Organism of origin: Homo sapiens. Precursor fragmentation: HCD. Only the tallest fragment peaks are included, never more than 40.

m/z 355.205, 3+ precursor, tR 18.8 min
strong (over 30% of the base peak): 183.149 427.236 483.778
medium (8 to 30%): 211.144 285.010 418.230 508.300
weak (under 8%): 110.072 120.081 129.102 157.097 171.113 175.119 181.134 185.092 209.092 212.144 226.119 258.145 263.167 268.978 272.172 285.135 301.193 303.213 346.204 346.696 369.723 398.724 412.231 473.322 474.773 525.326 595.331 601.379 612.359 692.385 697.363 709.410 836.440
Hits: {"PLGSPSPRPR": 0.99}
Modified residues: none | Molecular formula: C46H78N16O13 | Monoisotopic mass: 1062.5934 Da | Intensity explained: 83% | Backbone bonds with an ion: 8 of 9 | Protein: A disintegrin and metalloproteinase with thrombospondin motifs 4 (ADAMTS4, O75173) | Protein's organism: Homo sapiens | Measured neutral mass: 1062.593 Da | Order not shown by the fragments: P7-R8
Annotated peaks:
157.097 → internal SP-CO
171.113 → internal LG
175.119 → y1
183.149 → a2
185.092 → internal SP
211.144 → b2
258.145 → internal LGS
263.167 → y4++
272.172 → y2
346.204 → y6-H2O++
346.696 → y6-NH3++
398.724 → y7++
418.230 → y8-H2O++
427.236 → y8++
474.773 → y9-H2O++
483.778 → y9++
508.300 → y4-NH3
525.326 → y4
595.331 → y5-NH3
612.359 → y5
692.385 → y6-NH3
709.410 → y6
836.440 → y8-NH3